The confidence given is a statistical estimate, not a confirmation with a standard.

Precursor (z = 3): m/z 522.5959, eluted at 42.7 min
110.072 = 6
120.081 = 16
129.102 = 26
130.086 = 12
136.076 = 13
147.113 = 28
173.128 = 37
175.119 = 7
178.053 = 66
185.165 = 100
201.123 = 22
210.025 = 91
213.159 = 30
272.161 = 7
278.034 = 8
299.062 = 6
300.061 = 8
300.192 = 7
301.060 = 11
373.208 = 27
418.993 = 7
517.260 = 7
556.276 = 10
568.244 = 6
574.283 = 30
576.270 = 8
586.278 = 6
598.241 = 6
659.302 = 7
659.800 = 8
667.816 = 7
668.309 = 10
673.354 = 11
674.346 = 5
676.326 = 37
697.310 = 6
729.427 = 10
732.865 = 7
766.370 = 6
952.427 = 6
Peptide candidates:
- VLSLAQEQVGGSPEK and an aluminium ion in place of three protons (+23.958 Da), position not fixed by the fragments [very likely]
Measured neutral mass: 1564.766 Da
Marked peaks:
110.072 = 6 = ?
120.081 = 16 = ?
129.102 = 26 = y1-H2O
130.086 = 12 = y1-NH3
136.076 = 13 = ?
147.113 = 28 = y1
173.128 = 37 = ?
175.119 = 7 = ?
178.053 = 66 = ?
185.165 = 100 = a2
201.123 = 22 = ?
210.025 = 91 = ?
213.159 = 30 = b2
272.161 = 7 = SLA internal
278.034 = 8 = ?
299.062 = 6 = ?
300.061 = 8 = ?
300.192 = 7 = b3
301.060 = 11 = ?
373.208 = 27 = y3
418.993 = 7 = ?
517.260 = 7 = y5
556.276 = 10 = y6-H2O
568.244 = 6 = ?
574.283 = 30 = y6
576.270 = 8 = ?
586.278 = 6 = ?
598.241 = 6 = ?
659.302 = 7 = ?
659.800 = 8 = ?
667.816 = 7 = ?
668.309 = 10 = y13-H2O^2
673.354 = 11 = y7
674.346 = 5 = ?
676.326 = 37 = ?
697.310 = 6 = ?
729.427 = 10 = ?
732.865 = 7 = ?
766.370 = 6 = ?
952.427 = 6 = ?

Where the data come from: The biological material was derived from Homo sapiens. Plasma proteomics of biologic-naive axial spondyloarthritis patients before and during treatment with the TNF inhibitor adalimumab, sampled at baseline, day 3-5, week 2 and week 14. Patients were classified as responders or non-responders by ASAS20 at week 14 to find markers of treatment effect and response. Experimental condition: material: depleted plasma; treatment: adalimumab; clinical group: axial spondyloarthritis, non-responder. The peptides result from digestion with trypsin. The mass spectrometer was Q Exactive HF.